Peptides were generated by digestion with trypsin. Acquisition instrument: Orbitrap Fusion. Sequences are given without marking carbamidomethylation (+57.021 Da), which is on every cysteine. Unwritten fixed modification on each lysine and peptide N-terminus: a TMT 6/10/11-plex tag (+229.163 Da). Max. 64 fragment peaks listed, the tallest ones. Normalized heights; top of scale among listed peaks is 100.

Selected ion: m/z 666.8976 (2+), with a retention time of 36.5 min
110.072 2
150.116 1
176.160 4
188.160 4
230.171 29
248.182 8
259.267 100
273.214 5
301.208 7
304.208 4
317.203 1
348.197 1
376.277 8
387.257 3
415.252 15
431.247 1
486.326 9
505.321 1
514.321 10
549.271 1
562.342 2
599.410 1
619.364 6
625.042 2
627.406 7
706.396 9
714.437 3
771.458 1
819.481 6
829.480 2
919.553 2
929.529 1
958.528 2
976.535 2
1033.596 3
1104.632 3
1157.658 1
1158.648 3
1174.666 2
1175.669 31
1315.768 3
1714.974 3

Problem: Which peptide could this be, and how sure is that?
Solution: ANVLSGGEK (prob. 99%)

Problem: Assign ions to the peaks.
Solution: 230.171 [cleaved tag]; 273.214 [a1]; 301.208 [b1]; 376.277 [y1]; 387.257 [a2]; 415.252 [b2]; 486.326 [a3]; 505.321 [y2]; 514.321 [b3]; 562.342 [y3]; 599.410 [a4]; 619.364 [y4]; 627.406 [b4]; 706.396 [y5]; 714.437 [b5]; 771.458 [b6]; 819.481 [y6]